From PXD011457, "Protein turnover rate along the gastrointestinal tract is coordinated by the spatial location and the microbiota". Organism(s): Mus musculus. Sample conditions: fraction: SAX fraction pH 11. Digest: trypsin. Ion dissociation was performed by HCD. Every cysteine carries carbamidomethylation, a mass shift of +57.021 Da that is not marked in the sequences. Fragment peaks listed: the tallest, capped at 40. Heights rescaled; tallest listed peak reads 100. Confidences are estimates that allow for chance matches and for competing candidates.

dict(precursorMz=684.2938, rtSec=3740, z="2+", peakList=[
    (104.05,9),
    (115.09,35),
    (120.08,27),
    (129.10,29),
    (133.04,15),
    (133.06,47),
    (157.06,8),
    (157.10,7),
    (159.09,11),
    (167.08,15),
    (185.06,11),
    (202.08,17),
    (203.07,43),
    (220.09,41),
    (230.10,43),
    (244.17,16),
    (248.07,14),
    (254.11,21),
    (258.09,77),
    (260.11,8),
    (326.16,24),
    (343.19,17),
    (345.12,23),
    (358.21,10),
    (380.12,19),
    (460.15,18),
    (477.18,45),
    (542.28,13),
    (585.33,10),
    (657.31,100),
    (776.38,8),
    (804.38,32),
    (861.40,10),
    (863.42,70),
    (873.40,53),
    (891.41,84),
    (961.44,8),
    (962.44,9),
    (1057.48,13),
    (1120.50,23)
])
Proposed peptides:
1) WRAQDFSPCSN | near certain
Formula: C58H82N18O19S | Calculated monoisotopic mass: 1366.5724 Da | Precursor mass error: +0.4 ppm | Cleavages seen: 8 of 10 | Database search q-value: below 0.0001 | Source protein: Mucin-2 (Fcgbp, E9Q9C6) | Protein's organism: Mus musculus | Neutral mass: 1366.573 Da
Assignments: 133.06 is y1, 220.09 is y2, 380.12 is y3, 477.18 is y4, 343.19 is b2, 542.28 is b4, 657.31 is b5, 804.38 is b6, 891.41 is b7, 202.08 is y2-18, 203.07 is y2-17, 460.15 is y4-17, 326.16 is b2-17, 873.40 is b7-18, 776.38 is a6, 863.42 is a7, 230.10 is PC-28 internal, 248.07 is CS internal, 258.09 is PC internal, 345.12 is SPC internal, 120.08 is imm. F, 133.04 is imm. C(cam), 159.09 is imm. W